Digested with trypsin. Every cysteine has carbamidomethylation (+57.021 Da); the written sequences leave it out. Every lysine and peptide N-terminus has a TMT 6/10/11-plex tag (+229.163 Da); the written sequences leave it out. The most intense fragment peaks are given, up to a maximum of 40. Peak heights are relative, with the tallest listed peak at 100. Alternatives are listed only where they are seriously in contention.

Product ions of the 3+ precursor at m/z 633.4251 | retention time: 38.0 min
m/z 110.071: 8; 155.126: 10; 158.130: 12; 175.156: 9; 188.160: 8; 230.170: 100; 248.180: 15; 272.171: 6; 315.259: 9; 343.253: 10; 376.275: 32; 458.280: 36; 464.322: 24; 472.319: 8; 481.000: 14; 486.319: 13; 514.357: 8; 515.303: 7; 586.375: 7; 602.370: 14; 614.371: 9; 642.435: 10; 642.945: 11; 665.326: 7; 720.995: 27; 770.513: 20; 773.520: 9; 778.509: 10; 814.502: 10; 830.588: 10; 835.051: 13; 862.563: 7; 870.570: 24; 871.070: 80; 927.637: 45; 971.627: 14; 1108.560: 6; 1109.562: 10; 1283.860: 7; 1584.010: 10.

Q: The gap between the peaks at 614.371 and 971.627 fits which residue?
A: That is a gap of 357.256, so it matches lysine (K) with a TMT 6/10/11-plex tag (residue mass 357.258).

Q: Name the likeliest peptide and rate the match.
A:
1) LDGVKPPKK (prob. 99%)

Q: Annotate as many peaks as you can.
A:
ion	m/z
tag ion	230.170
a1	315.259
b1	343.253
y1	376.275
b2	458.280
y4^2+	464.322
y7^3+	481.000
b5^2+	486.319
GVK internal	514.357
b3	515.303
a4	586.375
b4	614.371
y5^2+	642.945
y7^2+	720.995
y8^2+	778.509
y3	830.588
y4	927.637
b5	971.627